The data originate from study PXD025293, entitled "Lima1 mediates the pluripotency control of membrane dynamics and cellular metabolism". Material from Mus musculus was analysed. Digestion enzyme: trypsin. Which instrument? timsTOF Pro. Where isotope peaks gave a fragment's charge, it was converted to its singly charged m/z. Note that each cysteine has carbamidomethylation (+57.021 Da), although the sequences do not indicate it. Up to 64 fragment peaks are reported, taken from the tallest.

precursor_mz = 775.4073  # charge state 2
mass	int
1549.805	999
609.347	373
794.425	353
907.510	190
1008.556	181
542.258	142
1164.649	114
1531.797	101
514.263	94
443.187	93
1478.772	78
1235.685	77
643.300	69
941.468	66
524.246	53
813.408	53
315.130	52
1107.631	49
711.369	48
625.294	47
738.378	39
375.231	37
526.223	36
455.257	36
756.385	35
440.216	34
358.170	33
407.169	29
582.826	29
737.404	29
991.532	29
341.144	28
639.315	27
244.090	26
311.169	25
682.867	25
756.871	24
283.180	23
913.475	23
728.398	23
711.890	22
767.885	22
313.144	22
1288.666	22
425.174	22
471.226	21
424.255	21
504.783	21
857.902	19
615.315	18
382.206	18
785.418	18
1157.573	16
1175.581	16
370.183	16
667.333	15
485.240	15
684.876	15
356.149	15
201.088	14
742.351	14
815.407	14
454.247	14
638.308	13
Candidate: AGGEAGVTLGQPHLSR (99%)
Modified residues: none
Elemental formula: C65H108N22O22
Monoisotopic mass: 1548.8009 Da
Precursor error: -0.5 ppm
Intensity explained: 83%
Bond coverage: 12 of 15
Neutral mass: 1548.800 Da
Annotation: [(375.23, "y3+"), (609.35, "y5+"), (737.40, "y6+"), (794.43, "y7+"), (907.51, "y8+"), (1008.56, "y9+"), (504.78, "y9++"), (1107.63, "y10+"), (1164.65, "y11+"), (582.83, "y11++"), (1235.69, "y12+"), (682.87, "y13++"), (1478.77, "y15+"), (315.13, "b4+"), (443.19, "b6+"), (542.26, "b7+"), (643.30, "b8+"), (756.39, "b9+"), (813.41, "b10+"), (941.47, "b11+"), (1175.58, "b13+"), (1288.67, "b14+"), (991.53, "y9-NH3+"), (425.17, "b6-H2O+"), (524.25, "b7-H2O+"), (625.29, "b8-H2O+"), (738.38, "b9-H2O+"), (1157.57, "b13-H2O+"), (514.26, "a7+"), (728.40, "a9+"), (785.42, "a10+"), (913.48, "a11+"), (1549.81, "prec+"), (201.09, "int(EA)"), (244.09, "int(GGE)")]